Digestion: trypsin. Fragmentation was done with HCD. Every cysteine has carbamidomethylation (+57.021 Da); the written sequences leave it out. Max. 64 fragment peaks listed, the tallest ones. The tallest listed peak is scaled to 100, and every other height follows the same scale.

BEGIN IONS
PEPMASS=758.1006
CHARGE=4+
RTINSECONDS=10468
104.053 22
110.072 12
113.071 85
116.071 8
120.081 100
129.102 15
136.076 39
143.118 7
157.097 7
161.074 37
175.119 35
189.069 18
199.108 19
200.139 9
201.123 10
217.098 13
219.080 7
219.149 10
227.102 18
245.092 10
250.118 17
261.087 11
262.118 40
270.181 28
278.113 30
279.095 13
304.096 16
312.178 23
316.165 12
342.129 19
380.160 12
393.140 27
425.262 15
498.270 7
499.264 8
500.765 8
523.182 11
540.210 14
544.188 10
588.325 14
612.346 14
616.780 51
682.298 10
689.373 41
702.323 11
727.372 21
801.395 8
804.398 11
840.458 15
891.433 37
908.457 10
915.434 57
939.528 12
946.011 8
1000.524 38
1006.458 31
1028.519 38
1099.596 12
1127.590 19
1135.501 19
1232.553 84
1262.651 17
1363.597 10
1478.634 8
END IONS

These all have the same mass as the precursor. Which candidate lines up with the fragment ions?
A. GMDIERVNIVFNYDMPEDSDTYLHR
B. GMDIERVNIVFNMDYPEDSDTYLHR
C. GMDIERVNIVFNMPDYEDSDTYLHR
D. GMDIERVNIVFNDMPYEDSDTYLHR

A. Compare the matched b and y ions: 21 for A, 18 for B, 16 for C and 16 for D.

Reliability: almost certain, 99%
Matched peaks:
* 104.053 = immonium M
* 110.072 = immonium H
* 120.081 = immonium F
* 136.076 = immonium Y
* 161.074 = a2
* 175.119 = y1
* 189.069 = b2
* 199.108 = internal PE-28
* 227.102 = internal PE
* 250.118 = internal NY-28
* 262.118 = internal FN
* 278.113 = internal NY
* 304.096 = b3
* 312.178 = y2
* 342.129 = internal PED
* 393.140 = internal NYD
* 425.262 = y3
* 499.264 = internal ERVN
* 540.210 = internal FNYD
* 544.188 = internal PEDSD
* 588.325 = y4
* 616.780 = y10^2+
* 682.298 = y11^2+
* 689.373 = y5
* 702.323 = b6
* 801.395 = b7
* 804.398 = y6
* 891.433 = y7
* 915.434 = b8
* 1000.524 = a9
* 1006.458 = y8
* 1028.519 = b9
* 1099.596 = a10
* 1127.590 = b10
* 1135.501 = y9
* 1232.553 = y10
* 1363.597 = y11
* 1478.634 = y12